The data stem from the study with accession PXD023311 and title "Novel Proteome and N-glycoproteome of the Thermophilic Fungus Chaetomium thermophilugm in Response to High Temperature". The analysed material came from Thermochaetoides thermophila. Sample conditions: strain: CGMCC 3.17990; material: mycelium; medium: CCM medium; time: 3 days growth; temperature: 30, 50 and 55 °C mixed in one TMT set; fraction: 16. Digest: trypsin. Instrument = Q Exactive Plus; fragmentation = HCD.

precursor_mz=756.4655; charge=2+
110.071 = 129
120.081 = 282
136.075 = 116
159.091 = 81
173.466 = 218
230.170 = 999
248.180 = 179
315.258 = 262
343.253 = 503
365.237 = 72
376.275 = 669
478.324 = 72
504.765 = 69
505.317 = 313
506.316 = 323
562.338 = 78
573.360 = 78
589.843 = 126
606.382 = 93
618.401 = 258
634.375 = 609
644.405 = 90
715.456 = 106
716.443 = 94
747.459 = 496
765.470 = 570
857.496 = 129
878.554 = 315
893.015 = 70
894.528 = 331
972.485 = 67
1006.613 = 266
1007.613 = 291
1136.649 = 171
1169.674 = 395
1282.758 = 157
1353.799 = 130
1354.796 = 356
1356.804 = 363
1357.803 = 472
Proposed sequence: [+229.1629]-LYQIFLEK[+229.1629]
Certainty: near certain
Alternatives: none close
Modifications: a TMT 6/10/11-plex tag on the N-terminus and a TMT 6/10/11-plex tag on K8 | Error: -0.0 ppm | Share of listed intensity explained: 71% | Bond coverage: 7 of 7 | Protein's organism: Chaetomium thermophilum | Residues the ladder does not order: none
Annotated peaks: immonium F (120.081) | immonium Y (136.075) | cleaved tag (230.170) | a(1)+ (315.258) | b(1)+ (343.253) | y(1)+ (376.275) | a(2)+ (478.324) | y(2)+ (505.317) | b(2)+ (506.316) | a(3)+ (606.382) | y(3)+ (618.401) | b(3)+ (634.375) | b(4)+ (747.459) | y(4)+ (765.470) | y(5)+ (878.554) | b(5)+ (894.528) | y(6)+ (1006.613) | b(6)+ (1007.613) | b(7)+ (1136.649) | y(7)+ (1169.674)